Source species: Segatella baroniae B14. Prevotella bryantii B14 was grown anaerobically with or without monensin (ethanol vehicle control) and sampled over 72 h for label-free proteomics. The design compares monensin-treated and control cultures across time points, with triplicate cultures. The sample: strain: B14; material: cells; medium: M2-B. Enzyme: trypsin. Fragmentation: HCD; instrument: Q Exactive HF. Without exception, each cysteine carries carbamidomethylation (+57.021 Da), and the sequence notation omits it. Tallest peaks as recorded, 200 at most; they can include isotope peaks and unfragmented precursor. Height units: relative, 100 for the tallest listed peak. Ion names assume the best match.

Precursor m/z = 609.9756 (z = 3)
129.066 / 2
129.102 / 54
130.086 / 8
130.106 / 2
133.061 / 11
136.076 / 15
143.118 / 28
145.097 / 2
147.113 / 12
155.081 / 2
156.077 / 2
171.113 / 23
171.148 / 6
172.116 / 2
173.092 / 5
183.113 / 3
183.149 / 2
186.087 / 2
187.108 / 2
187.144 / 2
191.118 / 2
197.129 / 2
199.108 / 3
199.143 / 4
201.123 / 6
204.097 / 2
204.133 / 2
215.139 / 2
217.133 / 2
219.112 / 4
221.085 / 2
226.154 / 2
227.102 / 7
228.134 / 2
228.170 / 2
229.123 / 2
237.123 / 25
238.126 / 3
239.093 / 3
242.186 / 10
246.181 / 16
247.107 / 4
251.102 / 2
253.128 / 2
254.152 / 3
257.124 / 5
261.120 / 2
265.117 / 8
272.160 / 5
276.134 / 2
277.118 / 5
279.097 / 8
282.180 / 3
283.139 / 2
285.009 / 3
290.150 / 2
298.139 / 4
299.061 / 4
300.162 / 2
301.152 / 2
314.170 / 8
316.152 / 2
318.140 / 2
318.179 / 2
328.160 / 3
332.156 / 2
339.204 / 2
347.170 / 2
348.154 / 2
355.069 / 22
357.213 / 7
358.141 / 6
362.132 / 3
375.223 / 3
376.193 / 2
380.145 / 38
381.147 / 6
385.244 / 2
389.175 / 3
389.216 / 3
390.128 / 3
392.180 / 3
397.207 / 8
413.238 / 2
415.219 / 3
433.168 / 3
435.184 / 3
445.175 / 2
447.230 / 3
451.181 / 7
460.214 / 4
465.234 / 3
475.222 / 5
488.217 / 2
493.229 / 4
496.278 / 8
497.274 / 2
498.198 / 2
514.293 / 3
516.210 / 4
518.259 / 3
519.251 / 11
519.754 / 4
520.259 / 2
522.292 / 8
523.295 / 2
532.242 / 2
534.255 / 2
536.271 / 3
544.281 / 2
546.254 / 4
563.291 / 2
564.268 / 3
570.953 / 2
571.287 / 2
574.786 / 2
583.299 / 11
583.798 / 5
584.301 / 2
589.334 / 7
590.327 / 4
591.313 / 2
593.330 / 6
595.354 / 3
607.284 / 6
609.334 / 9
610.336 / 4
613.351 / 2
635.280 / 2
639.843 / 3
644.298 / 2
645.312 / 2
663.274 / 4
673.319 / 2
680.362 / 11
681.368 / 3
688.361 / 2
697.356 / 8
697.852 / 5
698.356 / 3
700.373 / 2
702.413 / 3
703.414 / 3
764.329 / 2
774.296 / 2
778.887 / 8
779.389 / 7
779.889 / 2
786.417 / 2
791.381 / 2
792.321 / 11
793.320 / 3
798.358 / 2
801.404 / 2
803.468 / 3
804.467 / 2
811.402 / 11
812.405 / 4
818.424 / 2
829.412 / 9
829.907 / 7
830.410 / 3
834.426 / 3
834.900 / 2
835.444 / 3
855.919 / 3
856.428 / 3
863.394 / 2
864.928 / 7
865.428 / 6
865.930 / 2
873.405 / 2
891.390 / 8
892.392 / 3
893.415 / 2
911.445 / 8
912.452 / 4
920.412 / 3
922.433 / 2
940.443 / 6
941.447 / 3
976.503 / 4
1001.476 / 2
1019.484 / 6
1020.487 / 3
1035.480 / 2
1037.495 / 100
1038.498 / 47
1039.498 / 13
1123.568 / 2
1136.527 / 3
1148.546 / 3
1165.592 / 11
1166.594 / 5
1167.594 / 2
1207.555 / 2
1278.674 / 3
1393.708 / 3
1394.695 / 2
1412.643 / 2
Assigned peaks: y1 +K = 147.113; y2 +V = 246.181; y3 +E = 375.223; y4 +F = 522.292; y5 +A = 593.330; y6 +S = 680.362; y7 +M = 811.402; y8 +E = 940.443; y9 +P = 1037.495; y9++ = 519.251; y10 +K = 1165.592; y10++ = 583.299; y11 +L = 1278.674; y11++ = 639.843; y12 +D = 1393.708; y12++ = 697.356; y13++ +Y = 778.887; y14++ +T = 829.412; y15++ +A = 864.928; b2 +VA = 171.113; b3 +T = 272.160; b10++ = 574.786; y1-H2O = 129.102; y1-NH3 = 130.086; y2-H2O = 228.170; y3-H2O = 357.213; y8-H2O = 922.433; y9-H2O = 1019.484; y15-H2O++ = 855.919; b3-H2O = 254.152; b5-H2O = 532.242; a2 = 143.118; int AT-CO = 145.097; int AT-H2O = 155.081; int AT = 173.092; int AF-CO = 191.118; int PE-CO = 199.108; int AF = 219.112; int KP = 226.154; int PE = 227.102; int TY-CO = 237.123; int LK = 242.186; int TY-H2O = 247.107; int YD-CO = 251.102; int TY = 265.117; int FE = 277.118; int YD = 279.097; int AFE = 348.154; int PEM = 358.141; int TYD-H2O = 362.132; int TYD = 380.145; int YDL = 392.180; int SAFE = 435.184; int PEMS = 445.175; int ATYD = 451.181; int TYDL = 493.229; int PEMSA = 516.210; immonium Y = 136.076; y1-H2O iso1 = 130.106; b2 iso1 = 172.116; int TY-CO iso1 = 238.126; int TYD iso1 = 381.147; y9++ iso1 = 519.754; y9++ iso2 = 520.259; y4 iso1 = 523.295; y10++ iso1 = 583.798; y10++ iso2 = 584.301; y6 iso1 = 681.368; y12++ iso1 = 697.852; y12++ iso2 = 698.356; y13++ iso1 = 779.389; y13++ iso2 = 779.889; y7 iso1 = 812.405; y14++ iso1 = 829.907; y14++ iso2 = 830.410; y15-H2O++ iso1 = 856.428; y15++ iso1 = 865.428; y15++ iso2 = 865.930; y8 iso1 = 941.447; y9-H2O iso1 = 1020.487; y9 iso1 = 1038.498; y9 iso2 = 1039.498; y10 iso1 = 1166.594; y10 iso2 = 1167.594
Proposed sequence: VATYDLKPEMSAFEVK [99%]
PTMs: none
Calculated monoisotopic mass: 1826.9124 Da
Error: -4.1 ppm
Intensity explained: 66%
Protein's organism: Segatella baroniae
Order not fixed by the main ion series: none